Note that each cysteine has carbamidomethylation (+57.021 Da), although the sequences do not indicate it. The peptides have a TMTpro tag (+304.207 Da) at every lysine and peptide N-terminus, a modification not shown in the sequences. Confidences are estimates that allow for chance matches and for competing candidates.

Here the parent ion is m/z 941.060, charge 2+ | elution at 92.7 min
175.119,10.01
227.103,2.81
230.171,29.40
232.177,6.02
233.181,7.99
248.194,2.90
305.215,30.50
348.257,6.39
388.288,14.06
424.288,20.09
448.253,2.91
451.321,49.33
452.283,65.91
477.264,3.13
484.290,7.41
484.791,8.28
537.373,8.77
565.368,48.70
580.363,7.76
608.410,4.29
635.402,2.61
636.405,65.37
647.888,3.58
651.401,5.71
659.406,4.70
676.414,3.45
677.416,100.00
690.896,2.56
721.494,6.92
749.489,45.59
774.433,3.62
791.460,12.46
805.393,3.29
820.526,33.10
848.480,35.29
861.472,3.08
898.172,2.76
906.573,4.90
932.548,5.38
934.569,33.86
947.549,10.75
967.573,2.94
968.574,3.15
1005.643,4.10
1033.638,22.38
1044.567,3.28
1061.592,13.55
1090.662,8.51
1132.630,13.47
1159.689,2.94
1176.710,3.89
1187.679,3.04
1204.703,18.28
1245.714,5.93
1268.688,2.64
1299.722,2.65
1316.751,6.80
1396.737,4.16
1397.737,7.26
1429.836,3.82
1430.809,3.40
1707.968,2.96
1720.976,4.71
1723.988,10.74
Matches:
- FIALANVGNPEK (99%)
Modifications: only the fixed ones
Theoretical neutral mass: 1880.1017 Da
Backbone bonds with an ion: 11 of 11
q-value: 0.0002
Measured neutral mass: 1880.105 Da
Order not shown by the fragments: none
Explained peaks: y1 = 451.321; y2 = 580.363; y3 = 677.416; y4 = 791.460; y5 = 848.480; y6 = 947.549; y7 = 1061.592; y8 = 1132.630; y9 = 1245.714; y10 = 1316.751; y11 = 1429.836; b1 = 452.283; b2 = 565.368; b3 = 636.405; b4 = 749.489; b5 = 820.526; b6 = 934.569; b7 = 1033.638; b8 = 1090.662; b9 = 1204.703; b11 = 1430.809; y3-H2O = 659.406; y4-NH3 = 774.433; y7-NH3 = 1044.567; y10-NH3 = 1299.722; b9-NH3 = 1187.679; a1 = 424.288; a2 = 537.373; a3 = 608.410; a4 = 721.494; a6 = 906.573; a7 = 1005.643; a9 = 1176.710; p-NH3 2+ = 932.548; internal PE = 227.103; cleaved tag = 305.215

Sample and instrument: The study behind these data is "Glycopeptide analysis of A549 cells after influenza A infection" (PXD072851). The protease here was trypsin. MS/MS fragmentation: HCD.